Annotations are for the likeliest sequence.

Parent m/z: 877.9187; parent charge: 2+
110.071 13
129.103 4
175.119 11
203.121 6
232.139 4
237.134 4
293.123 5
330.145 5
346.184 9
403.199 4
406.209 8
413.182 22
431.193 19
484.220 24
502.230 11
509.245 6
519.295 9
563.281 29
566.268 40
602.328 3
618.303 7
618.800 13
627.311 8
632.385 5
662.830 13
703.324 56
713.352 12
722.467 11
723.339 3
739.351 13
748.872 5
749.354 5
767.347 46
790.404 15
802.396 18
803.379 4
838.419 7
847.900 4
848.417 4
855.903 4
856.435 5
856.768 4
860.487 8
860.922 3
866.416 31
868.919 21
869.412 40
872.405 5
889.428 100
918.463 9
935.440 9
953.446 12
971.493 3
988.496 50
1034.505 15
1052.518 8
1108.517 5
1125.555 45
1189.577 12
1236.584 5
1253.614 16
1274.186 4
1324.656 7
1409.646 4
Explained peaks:
175.12: y1
232.14: y2
346.18: y3
509.25: y4
566.27: y5
703.32: y6
802.40: y7
889.43: y8
988.50: y9
1125.56: y10
563.28: y10++
1253.61: y11
627.31: y11++
1324.66: y12
662.83: y12++
713.35: y13++
748.87: y14++
330.15: b3
431.19: b4
502.23: b5
767.35: b7
866.42: b8
953.45: b9
1052.52: b10
1189.58: b11
872.41: y8-NH3
1236.58: y11-NH3
618.30: y11-H2O++
618.80: y11-NH3++
413.18: b4-H2O
484.22: b5-H2O
935.44: b9-H2O
1034.51: b10-H2O
403.20: a4
739.35: a7
838.42: a8
868.92: parent-H2O++
869.41: parent-NH3++
237.13: int. HV
110.07: immonium H
ID: (-17.03)-QFATAQHVSVHGYNGR (secure)
Modifications: cyclisation to pyroglutamate on the N-terminus
Chemical formula: C77H111N25O23
Theoretical neutral mass: 1753.8285 Da
Matched intensity: 85%
Cleavages seen: 14 of 15
Protein's organism: Akkermansia muciniphila
Precursor neutral mass: 1753.823 Da
Order not shown by the fragments: Q1-F2

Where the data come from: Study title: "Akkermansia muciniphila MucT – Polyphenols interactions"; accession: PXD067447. Species sampled: Akkermansia muciniphila ATCC BAA-835. Digestion enzyme: trypsin. Acquisition details: instrument Orbitrap Exploris 480, fragmentation HCD.